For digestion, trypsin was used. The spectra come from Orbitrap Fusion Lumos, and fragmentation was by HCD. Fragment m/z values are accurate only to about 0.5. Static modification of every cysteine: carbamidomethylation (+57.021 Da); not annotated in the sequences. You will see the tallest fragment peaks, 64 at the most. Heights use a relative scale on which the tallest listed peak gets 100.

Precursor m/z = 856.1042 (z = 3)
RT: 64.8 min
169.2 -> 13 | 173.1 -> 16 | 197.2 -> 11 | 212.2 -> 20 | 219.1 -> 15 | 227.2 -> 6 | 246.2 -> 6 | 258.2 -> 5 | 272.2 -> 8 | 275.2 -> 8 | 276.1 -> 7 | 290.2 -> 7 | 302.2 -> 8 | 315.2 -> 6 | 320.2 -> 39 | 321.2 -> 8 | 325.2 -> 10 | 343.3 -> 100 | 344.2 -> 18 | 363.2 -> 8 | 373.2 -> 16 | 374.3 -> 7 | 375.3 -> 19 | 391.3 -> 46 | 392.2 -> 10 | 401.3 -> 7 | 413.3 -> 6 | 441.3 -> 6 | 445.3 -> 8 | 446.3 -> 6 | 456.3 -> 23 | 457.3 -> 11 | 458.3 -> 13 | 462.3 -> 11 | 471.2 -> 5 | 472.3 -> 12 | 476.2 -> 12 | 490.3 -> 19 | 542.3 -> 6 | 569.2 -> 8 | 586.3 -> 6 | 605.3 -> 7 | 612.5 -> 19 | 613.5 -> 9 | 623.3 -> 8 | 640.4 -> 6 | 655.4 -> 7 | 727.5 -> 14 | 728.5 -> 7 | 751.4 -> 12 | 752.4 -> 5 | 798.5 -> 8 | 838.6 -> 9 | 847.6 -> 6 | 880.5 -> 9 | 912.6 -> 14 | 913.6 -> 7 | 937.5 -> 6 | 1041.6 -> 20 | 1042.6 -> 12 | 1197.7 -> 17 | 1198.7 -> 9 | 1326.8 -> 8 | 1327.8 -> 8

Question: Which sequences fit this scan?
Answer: {"TAFAVPNYTFQEGVENADGVIPVK": "99%"}

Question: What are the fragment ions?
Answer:
| m/z | ion |
|---|---|
| 246.2 | y(2) |
| 343.3 | y(3) |
| 456.3 | y(4) |
| 612.5 | y(6) |
| 727.5 | y(7) |
| 798.5 | y(8) |
| 912.6 | y(9) |
| 1041.6 | y(10) |
| 1326.8 | y(13) |
| 173.1 | b(2) |
| 320.2 | b(3) |
| 391.3 | b(4) |
| 490.3 | b(5) |
| 325.2 | y(3)-H2O |
| 302.2 | b(3)-H2O |
| 373.2 | b(4)-H2O |
| 472.3 | b(5)-H2O |
| 363.2 | a(4) |
| 462.3 | a(5) |
| 937.5 | a(9) |
| 1197.7 | y(12) or y(22)^2 |
| 392.2 | b(4) M+1 |
| 613.5 | y(6) M+1 |
| 728.5 | y(7) M+1 |
| 913.6 | y(9) M+1 |
| 1042.6 | y(10) M+1 |
| 1327.8 | y(13) M+1 |

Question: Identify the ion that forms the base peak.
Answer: For m/z 343.3, the assignment is y(3): the last 3 residues (PVK), charge 1+.